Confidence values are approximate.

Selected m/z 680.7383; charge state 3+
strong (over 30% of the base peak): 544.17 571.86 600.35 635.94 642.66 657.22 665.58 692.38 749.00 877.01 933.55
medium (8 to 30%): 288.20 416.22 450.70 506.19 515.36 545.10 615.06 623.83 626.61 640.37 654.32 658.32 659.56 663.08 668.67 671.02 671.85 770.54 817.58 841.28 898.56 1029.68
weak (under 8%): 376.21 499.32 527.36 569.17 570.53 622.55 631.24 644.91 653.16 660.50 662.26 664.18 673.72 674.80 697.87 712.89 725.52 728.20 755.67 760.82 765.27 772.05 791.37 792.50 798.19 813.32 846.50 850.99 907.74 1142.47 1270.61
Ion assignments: 288.20 y2; 416.22 y3; 450.70 b7^2 or y12-H2O^3; 499.32 b3; 506.19 y9^2 or b8-H2O^2; 515.36 b8^2; 527.36 y4-NH3; 544.17 y4; 545.10 y4 isotope; 571.86 b9^2; 600.35 b10^2; 635.94 b11^2; 640.37 y5-NH3; 657.22 y5; 658.32 y5 isotope; 692.38 b12^2; 728.20 y13^2; 749.00 b13^2; 770.54 y6; 841.28 y7; 877.01 b15^2; 898.56 y8; 933.55 b16^2; 1029.68 b8; 1142.47 b9; 1270.61 b11
Candidate: [TMT6plex]-VGISSGK[Acetyl]EIGALLQQLR
Match probability: 90%
Intensity explained: 70%
Cleavages seen: 11 of 16
Protein match: CCA tRNA nucleotidyltransferase 1, mitochondrial (Trnt1, Q8K1J6)

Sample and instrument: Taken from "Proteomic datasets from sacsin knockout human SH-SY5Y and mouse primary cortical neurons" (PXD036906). The sample derives from Mus musculus. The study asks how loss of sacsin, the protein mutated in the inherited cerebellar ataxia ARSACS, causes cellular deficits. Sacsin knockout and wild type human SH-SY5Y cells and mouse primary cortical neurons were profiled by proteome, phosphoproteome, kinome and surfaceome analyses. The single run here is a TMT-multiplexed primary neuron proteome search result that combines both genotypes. The digesting enzyme was trypsin. The peptide ions were fragmented by CID. Fragments were measured at unit resolution, so match them within 0.5 m/z.